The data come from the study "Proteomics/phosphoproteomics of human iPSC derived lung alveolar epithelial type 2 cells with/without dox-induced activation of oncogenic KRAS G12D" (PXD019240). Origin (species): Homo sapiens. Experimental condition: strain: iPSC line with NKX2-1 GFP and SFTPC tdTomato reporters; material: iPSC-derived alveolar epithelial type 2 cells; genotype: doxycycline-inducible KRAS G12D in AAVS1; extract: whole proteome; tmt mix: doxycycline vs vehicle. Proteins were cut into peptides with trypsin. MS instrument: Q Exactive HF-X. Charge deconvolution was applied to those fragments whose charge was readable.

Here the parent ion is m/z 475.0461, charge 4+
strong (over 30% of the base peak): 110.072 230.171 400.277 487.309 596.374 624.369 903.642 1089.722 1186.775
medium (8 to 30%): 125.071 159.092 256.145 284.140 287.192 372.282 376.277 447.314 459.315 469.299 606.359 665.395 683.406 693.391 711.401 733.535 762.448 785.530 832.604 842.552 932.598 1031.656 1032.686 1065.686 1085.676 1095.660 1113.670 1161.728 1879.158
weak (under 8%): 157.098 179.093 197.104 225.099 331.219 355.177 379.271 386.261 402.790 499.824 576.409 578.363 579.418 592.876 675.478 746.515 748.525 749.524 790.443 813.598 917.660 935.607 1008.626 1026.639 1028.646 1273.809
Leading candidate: (tmt)-GLSHSPWAVK(tmt)K(tmt), almost certain
Mods: a TMT 6/10/11-plex tag on the N-terminus, a TMT 6/10/11-plex tag on K10 and a TMT 6/10/11-plex tag on K11
Chemical formula: C80[13C]12H148N19[15N]3O20
Calculated mass: 1896.1554 Da
Error: -0.0 ppm
Backbone bonds with an ion: 10 of 10
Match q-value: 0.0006
Organism: Homo sapiens
Fragment assignments: 376.277 y1, 733.535 y2, 832.604 y3, 903.642 y4, 1089.722 y5, 1186.775 y6, 1273.809 y7, 287.192 b1, 400.277 b2, 487.309 b3, 624.369 b4, 711.401 b5, 469.299 b3-H2O, 606.359 b4-H2O, 693.391 b5-H2O, 790.443 b6-H2O, 372.282 a2, 459.315 a3, 596.374 a4, 683.406 a5, 197.104 SH-CO internal, 225.099 SH internal, 256.145 PW-CO internal, 284.140 PW internal, 355.177 PWA internal, 110.072 immonium H, 159.092 immonium W, 230.171 tag ion